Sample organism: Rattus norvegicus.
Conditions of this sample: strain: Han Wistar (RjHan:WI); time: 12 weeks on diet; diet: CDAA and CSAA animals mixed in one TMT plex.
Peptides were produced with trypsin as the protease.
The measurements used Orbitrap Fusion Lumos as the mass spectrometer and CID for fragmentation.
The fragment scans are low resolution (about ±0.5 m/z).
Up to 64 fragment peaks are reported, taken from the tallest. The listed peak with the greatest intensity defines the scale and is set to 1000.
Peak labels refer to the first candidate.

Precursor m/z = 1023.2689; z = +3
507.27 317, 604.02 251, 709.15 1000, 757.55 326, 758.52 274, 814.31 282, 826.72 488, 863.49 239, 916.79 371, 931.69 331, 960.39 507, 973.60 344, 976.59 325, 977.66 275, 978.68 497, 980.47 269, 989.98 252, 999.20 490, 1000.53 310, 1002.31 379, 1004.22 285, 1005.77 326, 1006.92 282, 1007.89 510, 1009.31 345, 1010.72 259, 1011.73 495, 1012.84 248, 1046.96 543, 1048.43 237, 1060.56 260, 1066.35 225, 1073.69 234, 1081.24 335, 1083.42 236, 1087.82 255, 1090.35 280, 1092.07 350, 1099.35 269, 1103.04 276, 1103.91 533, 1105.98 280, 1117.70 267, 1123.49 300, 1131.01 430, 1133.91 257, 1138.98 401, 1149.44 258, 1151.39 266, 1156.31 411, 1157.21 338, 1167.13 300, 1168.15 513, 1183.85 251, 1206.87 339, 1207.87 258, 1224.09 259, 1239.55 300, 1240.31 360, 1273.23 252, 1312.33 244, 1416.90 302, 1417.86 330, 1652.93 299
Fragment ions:
507.27,y2 +MK(tmt)
863.49,y5 +QID
976.59,y6 +L
1123.49,y7 +F
826.72,y12++
931.69,y14++ +PL
1156.31,y19++
1206.87,b8
604.02,b8++
1416.90,b10 +PL
709.15,b10++
814.31,b12++ +PI
1046.96,b16++
1103.04,b17++ +L
1167.13,b18++ +Q
1224.09,b19++ +I
1087.82,b7-H2O
757.55,b3 or b11++
1207.87,b8 isotope
1417.86,b10 isotope
Plausible peptides: {"(tmt)-GK(tmt)LPPGPTPLPIFGNFLQIDMK(tmt)": "99%"}
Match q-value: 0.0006
From protein: Cytochrome P450 2C12, female-specific (Cyp2c12, P11510)
Location: 27-48
Taxon: Rattus norvegicus
Measured neutral mass: 3066.785 Da
Stretches of unproven order: G1-L3, P4-T8, P9-L10, P11-I12, F13-N15, M21-K22